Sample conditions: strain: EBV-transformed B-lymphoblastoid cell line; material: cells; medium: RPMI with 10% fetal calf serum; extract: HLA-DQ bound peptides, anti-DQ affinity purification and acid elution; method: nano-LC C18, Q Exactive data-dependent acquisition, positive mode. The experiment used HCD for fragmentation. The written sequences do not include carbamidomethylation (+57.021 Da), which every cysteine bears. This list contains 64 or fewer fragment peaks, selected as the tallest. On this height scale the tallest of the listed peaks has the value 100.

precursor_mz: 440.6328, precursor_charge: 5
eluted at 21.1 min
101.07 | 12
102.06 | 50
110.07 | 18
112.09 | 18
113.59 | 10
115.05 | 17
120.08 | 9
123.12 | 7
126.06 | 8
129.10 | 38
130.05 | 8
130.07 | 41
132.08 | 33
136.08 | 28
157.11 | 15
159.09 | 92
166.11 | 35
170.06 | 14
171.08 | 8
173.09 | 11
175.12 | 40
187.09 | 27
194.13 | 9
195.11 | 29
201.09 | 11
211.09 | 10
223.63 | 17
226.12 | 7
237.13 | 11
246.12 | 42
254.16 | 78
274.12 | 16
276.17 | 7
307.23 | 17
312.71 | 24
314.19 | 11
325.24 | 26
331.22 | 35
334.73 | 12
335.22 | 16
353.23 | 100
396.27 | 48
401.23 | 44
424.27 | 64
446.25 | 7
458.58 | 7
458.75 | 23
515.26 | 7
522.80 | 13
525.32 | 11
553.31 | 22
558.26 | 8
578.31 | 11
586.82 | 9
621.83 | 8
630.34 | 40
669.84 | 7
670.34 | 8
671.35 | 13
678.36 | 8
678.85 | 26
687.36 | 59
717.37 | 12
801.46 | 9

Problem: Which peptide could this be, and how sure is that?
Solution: RPVAESWNSQKDILEDRR [0.99]

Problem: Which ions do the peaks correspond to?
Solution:
y1 +R 175.12
y2 +R 331.22
y2++ 166.11
y3 +D 446.25
y3++ 223.63
y6 +ILE 801.46
y6++ 401.23
y7++ +D 458.75
y8++ +K 522.80
y9++ +Q 586.82
y10++ +S 630.34
y11++ +N 687.36
y11+++ 458.58
b2 +RP 254.16
b3 +V 353.23
b4 +A 424.27
b5 +E 553.31
y1-H2O 157.11
y2-NH3 314.19
y4-NH3 558.26
y5-NH3 671.35
y9-NH3++ 578.31
y10-NH3++ 621.83
y11-H2O++ 678.36
y11-NH3++ 678.85
b2-NH3 237.13
b3-H2O 335.22
a3 325.24
a4 396.27
a5 525.32
internal AE-CO 173.09
internal AE 201.09
internal SW-CO 246.12
internal SW 274.12
immonium Q 101.07
immonium E 102.06
immonium R-NH3 112.09
immonium W 159.09

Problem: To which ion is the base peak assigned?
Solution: The ion at m/z 353.23 is b3, corresponding to the first 3 residues (RPV), charge 1+.